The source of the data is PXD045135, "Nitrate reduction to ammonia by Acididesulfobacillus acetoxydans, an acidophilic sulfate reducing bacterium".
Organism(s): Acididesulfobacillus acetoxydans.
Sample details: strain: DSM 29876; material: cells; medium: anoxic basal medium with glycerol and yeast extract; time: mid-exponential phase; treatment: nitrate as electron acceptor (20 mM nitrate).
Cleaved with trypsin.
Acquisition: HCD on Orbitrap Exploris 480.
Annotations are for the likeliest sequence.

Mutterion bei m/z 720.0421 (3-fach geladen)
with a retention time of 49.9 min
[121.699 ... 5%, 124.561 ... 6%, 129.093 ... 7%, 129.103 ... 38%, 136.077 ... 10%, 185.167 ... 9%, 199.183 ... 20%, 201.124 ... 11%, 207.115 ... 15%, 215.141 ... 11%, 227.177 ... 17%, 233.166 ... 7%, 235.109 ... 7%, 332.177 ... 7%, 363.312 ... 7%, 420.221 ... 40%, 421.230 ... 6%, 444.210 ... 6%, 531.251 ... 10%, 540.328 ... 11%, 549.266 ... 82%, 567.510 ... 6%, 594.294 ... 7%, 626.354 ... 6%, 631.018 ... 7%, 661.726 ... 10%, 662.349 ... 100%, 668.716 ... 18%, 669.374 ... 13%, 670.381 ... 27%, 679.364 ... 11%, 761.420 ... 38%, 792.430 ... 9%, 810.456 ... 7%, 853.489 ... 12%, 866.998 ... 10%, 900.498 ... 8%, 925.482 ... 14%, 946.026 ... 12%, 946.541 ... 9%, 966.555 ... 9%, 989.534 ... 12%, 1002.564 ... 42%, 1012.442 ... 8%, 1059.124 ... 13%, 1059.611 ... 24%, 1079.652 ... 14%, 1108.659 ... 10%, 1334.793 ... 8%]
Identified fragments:
ion	m/z
y_5	594.294
y_9	1012.442
b_7	679.364
b_8 +L	792.430
y_1-H2O	129.103
Shortlist:
1. GHSLGNLLLAGLTDMAGDFQK | possible
Precursor neutral mass: 2157.104 Da
Apparently also in the isolation window: ILAEKDPAKLPWKELGVDIVIESTGR, 4+, precursor 720.16. Ions: b_2 227.177, y_4 420.221, y_5 549.266, y_6 662.349, b_6 670.381, y_7 761.420, b_10 1079.652